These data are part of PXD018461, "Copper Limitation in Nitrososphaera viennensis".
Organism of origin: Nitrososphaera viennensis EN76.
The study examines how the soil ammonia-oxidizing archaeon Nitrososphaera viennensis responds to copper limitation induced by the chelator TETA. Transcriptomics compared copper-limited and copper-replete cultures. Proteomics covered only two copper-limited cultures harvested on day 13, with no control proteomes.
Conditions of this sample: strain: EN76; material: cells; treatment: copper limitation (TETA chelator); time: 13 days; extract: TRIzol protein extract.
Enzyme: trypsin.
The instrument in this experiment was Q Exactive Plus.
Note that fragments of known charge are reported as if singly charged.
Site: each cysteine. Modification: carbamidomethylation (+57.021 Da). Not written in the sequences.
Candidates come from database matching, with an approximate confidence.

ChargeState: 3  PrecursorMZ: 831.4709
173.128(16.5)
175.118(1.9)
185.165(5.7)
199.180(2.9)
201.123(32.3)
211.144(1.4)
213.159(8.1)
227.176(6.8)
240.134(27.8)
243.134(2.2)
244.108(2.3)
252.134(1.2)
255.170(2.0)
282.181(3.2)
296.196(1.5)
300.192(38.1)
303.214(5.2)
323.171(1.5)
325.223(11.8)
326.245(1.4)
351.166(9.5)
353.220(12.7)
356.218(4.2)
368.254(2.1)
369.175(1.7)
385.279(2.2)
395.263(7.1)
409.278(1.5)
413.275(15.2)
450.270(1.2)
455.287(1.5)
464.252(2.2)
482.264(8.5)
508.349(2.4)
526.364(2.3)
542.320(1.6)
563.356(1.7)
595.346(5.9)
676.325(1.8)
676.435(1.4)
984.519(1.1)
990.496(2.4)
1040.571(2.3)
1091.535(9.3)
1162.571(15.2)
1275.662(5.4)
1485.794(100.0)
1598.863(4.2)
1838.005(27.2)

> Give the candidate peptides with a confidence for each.
SLVLLEPAALPLLATSQVEEDRK
Probability: 0.99

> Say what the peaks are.
173.128: a2
185.165: int LV-CO
199.180: int LL-CO
201.123: b2
211.144: int LP
213.159: int LV
227.176: int LL
240.134: int PAA
243.134: int LE
282.181: b3-H2O
300.192: b3
303.214: y2
326.245: int LVL
353.220: int PAAL
356.218: int LLE
369.175: int EPAA
385.279: a4
395.263: b4-H2O
413.275: b4
450.270: int PAALP
455.287: int VLLE
508.349: b5-H2O
526.364: b5
563.356: int PAALPL
676.325: y5
990.496: y8
1040.571: y19^2
1091.535: y9
1162.571: y10
1275.662: y11
1485.794: y13
1598.863: y14
1838.005: y17

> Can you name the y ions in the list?
y2, y5, y8, y9, y10, y11, y13, y14, y17 and y19.

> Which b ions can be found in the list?
b2, b3, b4 and b5.

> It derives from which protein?
Putative Alpha/beta hydrolase fold (NVIE_007160, A0A060HI25), residues 129 to 151.

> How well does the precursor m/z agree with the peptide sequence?
A theoretical m/z of 831.4705 puts the error at +0.4 ppm.